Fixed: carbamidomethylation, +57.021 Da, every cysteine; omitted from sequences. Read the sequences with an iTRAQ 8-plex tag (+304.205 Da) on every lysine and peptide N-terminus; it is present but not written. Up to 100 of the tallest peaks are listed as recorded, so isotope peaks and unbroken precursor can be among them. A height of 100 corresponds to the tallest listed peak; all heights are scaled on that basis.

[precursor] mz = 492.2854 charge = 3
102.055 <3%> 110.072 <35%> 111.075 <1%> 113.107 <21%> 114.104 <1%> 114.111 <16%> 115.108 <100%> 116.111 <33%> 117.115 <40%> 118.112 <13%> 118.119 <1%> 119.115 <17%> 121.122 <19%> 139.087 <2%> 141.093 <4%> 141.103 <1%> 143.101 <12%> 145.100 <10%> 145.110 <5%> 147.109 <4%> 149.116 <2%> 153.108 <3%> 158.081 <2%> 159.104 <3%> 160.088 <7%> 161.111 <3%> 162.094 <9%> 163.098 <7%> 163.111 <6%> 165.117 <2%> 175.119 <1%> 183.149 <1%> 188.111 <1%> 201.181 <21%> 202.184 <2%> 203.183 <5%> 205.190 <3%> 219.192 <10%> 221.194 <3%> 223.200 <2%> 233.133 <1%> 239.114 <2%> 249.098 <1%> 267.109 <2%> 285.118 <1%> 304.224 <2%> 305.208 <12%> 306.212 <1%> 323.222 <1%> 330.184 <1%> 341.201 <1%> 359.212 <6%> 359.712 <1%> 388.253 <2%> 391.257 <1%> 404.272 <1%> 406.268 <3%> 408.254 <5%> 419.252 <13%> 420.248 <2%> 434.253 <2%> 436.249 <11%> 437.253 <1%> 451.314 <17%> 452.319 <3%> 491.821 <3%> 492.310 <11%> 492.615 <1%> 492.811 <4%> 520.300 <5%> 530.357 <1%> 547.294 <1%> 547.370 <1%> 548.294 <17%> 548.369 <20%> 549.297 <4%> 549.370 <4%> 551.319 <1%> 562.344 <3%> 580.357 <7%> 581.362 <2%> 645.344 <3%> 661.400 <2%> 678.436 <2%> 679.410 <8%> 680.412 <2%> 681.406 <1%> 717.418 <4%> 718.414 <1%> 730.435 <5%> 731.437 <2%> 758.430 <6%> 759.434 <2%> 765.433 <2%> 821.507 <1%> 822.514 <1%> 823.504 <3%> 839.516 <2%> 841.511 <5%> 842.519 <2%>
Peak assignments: 102.055 Imm-E, 110.072 Imm-H, 111.075 Imm-H M+1, 113.107 tag reporter, 114.104 tag reporter, 114.111 tag reporter, 115.108 tag reporter, 116.111 tag reporter, 117.115 tag reporter, 118.112 tag reporter, 118.119 tag reporter, 119.115 tag reporter, 121.122 tag reporter, 359.212 y3++, 359.712 y3++ M+1, 391.257 a1, 419.252 b1, 451.314 y1, 452.319 y1 M+1, 520.300 a2, 548.294 b2, 549.297 b2 M+1, 562.344 y2-H2O, 580.357 y2, 581.362 y2 M+1, 645.344 b3, 717.418 y3, 730.435 a4, 731.437 a4 M+1, 758.430 b4, 759.434 b4 M+1
Best candidate: NEPLHEK
Assignment confidence: high, 98%
Alternative assignments: none found
Elemental formula: C51[13C]14H107N17[15N]2O19; Precursor mass error: -3.9 ppm; Protein match: Leiomodin-1 (LMOD1, P29536); Residues: 274-280; Observed mass: 1473.834 Da; Residues whose order the peaks leave open: none

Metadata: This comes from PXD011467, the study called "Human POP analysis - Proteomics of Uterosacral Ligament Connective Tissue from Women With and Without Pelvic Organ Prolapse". This one is from Homo sapiens. The sample: material: uterosacral ligament connective tissue. Digestion of the proteins employed trypsin. The spectra were recorded on Q Exactive.